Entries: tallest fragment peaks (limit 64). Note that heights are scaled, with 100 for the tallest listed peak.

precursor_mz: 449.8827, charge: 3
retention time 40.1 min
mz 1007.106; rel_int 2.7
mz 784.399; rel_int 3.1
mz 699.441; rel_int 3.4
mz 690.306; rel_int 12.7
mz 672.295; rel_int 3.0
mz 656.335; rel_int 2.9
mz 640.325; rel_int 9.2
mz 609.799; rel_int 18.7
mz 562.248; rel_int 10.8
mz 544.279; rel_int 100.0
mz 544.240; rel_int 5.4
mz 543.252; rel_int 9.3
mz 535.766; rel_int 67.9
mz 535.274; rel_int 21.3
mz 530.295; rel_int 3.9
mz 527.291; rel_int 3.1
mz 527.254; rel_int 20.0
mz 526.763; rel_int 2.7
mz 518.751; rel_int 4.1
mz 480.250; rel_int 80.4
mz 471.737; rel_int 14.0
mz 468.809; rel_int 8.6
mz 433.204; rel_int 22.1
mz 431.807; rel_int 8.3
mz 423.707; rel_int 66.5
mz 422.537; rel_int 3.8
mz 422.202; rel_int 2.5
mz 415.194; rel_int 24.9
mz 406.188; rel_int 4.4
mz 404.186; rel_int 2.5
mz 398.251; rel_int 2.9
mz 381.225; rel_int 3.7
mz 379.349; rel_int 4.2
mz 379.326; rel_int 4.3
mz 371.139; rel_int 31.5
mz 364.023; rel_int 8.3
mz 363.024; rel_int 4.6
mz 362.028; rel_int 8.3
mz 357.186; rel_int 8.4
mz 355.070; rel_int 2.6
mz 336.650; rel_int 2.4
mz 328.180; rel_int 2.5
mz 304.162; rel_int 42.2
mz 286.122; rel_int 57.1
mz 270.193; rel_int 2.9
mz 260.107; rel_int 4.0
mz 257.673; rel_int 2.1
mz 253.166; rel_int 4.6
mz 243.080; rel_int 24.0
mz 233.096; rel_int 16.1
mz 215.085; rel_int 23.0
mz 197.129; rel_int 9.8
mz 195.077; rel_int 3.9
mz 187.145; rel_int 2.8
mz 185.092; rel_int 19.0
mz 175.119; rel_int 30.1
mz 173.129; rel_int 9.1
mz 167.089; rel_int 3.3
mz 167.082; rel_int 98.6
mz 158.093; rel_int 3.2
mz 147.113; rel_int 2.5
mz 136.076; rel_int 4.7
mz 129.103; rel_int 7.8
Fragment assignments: 158.093 y1-17, 175.119 y1, 233.096 a2, 243.080 b2-18, 260.107 int. MQ, 270.193 int. LR, 304.162 y2, 336.650 y5-18^2, 371.139 b3-18, 398.251 int. QLR, 415.194 y3-18, 423.707 y6^2, 433.204 y3, 471.737 y7-17^2, 480.250 y7^2, 527.291 int. LRQE, 535.274 y8-18^2, 535.766 y8-17^2, 543.252 int. RQEE, 544.240 y4-18, 544.279 y8^2, 562.248 y4, 609.799 y9^2, 640.325 b5-18, 672.295 y5-18, 690.306 y5
Potential peptides:
* EMQLRQEEER (secure)
Elemental formula: C53H90N18O21S; Calculated monoisotopic mass: 1346.6249 Da; Intensity explained: 63%; Backbone bonds with an ion: 9 of 9; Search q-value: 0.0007; From protein: Splicing factor, proline- and glutamine-rich (SFPQ, P23246); Location: 562-571; Measured neutral mass: 1346.626 Da; Order not shown by the fragments: none

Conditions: Sample origin: Homo sapiens. Conditions of this sample: strain: HCC827; material: cell lysate immunoprecipitate; extract: anti-V5 immunoprecipitation, in-gel digest. Digestion protease: trypsin. Spectra were acquired by HCD fragmentation.